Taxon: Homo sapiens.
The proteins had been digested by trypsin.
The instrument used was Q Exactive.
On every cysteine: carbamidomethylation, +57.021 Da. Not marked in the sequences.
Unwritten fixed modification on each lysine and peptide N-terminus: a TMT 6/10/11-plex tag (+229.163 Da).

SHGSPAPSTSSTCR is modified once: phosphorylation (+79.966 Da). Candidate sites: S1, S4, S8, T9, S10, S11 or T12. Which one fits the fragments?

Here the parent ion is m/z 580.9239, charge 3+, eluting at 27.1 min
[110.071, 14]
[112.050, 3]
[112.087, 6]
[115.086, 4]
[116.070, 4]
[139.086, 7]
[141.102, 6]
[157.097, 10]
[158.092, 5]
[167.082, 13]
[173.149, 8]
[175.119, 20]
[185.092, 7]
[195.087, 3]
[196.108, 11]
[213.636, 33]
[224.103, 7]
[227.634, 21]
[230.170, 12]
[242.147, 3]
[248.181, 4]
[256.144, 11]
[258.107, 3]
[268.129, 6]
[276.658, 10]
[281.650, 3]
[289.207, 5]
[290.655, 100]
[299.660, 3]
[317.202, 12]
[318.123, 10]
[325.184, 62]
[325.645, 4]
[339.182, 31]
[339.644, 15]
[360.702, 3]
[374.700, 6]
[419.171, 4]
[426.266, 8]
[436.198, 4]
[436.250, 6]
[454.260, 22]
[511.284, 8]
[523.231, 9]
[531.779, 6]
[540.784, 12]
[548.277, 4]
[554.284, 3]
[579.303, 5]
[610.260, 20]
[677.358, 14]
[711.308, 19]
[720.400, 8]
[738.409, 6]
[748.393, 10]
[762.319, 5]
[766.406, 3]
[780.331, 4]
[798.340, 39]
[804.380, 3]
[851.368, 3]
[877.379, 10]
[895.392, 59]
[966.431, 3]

Agreement with b2^2 at 227.634, b1 at 317.202 and b2 at 454.260 is found for S4 but not for S1. Localization to S4 is in line with b4^2 at 339.644, y7 at 798.340 and y8 at 895.392; localization to S8 is not. For y6 at 711.308, y7 at 798.340 and y8 at 895.392, S4 gives a match and placement on T9 gives none. The modification resides on S4; written in full, SHGS[+79.9663]PAPSTSSTCR.

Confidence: 0.99
Peak labels:
m/z 290.655: b4-H3PO4^2
m/z 895.392: y8
m/z 798.340: y7
m/z 339.182: b5-H3PO4^2
m/z 454.260: b2
m/z 227.634: b2^2
m/z 175.119: y1
m/z 610.260: y5
m/z 711.308: y6
m/z 339.644: b4^2
m/z 677.358: b5-H3PO4
m/z 110.071: imm H
m/z 167.082: internal PS-H2O
m/z 230.170: intact tag
m/z 317.202: b1
m/z 256.144: b3^2
m/z 748.393: b6-H3PO4
m/z 318.123: y2-NH3
m/z 877.379: y8-H2O
m/z 157.097: internal PS-CO
m/z 523.231: y4
m/z 511.284: b3
m/z 426.266: a2
m/z 185.092: internal PS
m/z 436.250: b2-H2O
m/z 112.087: imm R-NH3
m/z 374.700: b6-H3PO4^2
m/z 158.092: y1-NH3
m/z 289.207: a1
m/z 436.198: y3
m/z 780.331: y7-H2O
m/z 419.171: y3-NH3
m/z 966.431: y9
m/z 195.087: internal HG